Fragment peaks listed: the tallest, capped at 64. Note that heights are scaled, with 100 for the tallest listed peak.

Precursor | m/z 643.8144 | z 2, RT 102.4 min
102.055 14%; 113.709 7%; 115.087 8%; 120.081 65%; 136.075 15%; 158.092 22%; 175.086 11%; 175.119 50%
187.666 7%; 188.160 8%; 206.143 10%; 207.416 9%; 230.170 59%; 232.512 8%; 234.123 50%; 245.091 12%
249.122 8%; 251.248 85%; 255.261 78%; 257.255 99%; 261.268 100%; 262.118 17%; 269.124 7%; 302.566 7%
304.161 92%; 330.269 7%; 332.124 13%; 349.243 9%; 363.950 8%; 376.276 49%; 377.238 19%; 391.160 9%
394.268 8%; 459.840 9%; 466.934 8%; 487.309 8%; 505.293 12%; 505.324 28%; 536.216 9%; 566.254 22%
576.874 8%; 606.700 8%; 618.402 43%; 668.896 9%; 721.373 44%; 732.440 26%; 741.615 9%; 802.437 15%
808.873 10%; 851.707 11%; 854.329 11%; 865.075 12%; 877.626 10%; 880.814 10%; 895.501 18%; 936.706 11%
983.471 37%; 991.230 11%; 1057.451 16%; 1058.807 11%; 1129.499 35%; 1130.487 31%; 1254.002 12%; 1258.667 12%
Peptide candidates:
1. (+229.16)-FQTDFDER 95%
Modified residues: a TMT 6/10/11-plex tag on the N-terminus | Calculated mass: 1285.6142 Da | Mass error: +0.1 ppm | Intensity explained: 30% | Bond coverage: 5 of 7 | From protein: Protein scribble (MGAL_10B085492, A0A8B6F0T3) | Residues: 184-191 | Species: Mytilus galloprovincialis | Neutral mass: 1285.614 Da | Order not fixed by the main ion series: T3-D4, F5-D6
Interpreted peaks: 102.055 imm E, 120.081 imm F, 158.092 y1-NH3, 175.119 y1, 230.170 whole tag, 304.161 y2, 349.243 a1, 377.238 b1, 505.293 b2, 566.254 y4, 721.373 b4, 983.471 b6

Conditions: In terms of species, the sample is from Mytilus galloprovincialis. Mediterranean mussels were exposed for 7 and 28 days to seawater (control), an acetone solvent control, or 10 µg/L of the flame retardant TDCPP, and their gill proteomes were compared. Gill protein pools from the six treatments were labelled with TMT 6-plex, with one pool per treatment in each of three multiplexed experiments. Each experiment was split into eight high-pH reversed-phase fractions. Experimental condition: run type: fraction series; material: gills; mixed conditions: control, solvent control (acetone) and TDCPP 10 µg/L at 7 and 28 days; extract: high pH reversed-phase peptide fraction; fraction: fraction 2. Proteins were cut into peptides with trypsin. Data acquired on LTQ Orbitrap Elite.